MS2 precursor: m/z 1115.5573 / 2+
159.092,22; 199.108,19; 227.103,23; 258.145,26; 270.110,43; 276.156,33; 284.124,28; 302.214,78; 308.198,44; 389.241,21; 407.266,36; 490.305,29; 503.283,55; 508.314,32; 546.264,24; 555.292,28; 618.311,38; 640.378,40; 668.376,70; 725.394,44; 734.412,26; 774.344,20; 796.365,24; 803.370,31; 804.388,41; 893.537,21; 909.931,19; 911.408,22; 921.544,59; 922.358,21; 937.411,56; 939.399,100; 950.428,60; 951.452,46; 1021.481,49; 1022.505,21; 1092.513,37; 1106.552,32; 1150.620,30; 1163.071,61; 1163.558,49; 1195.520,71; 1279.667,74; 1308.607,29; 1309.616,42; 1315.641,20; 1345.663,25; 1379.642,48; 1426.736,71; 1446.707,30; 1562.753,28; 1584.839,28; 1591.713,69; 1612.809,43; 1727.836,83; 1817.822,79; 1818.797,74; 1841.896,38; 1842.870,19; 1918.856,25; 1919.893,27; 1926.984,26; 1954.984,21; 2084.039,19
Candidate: (fo)-LREQIGPVTQEFWDNLEK
Certainty: possible
Precursor neutral mass: 2229.100 Da
What each peak is:
1727.836	b14
1279.667	b11
1426.736	b12
668.376	b5
503.283	y4
951.452	y7
725.394	b6
1612.809	b13
1309.616	y10
804.388	y6
640.378	a5
618.311	y5
1841.896	b15
276.156	y2
1106.552	parent-H2O^2
1150.620	b10
1562.753	y13
555.292	b4
258.145	y2-H2O
1926.984	a16
159.092	immonium W
389.241	y3
1954.984	b16
2084.039	b17

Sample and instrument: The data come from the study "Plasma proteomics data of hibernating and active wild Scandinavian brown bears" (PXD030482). The sample derives from Ursus arctos arctos. The proteins were cleaved with trypsin. Precursors were fragmented using HCD; instrument: Q Exactive HF.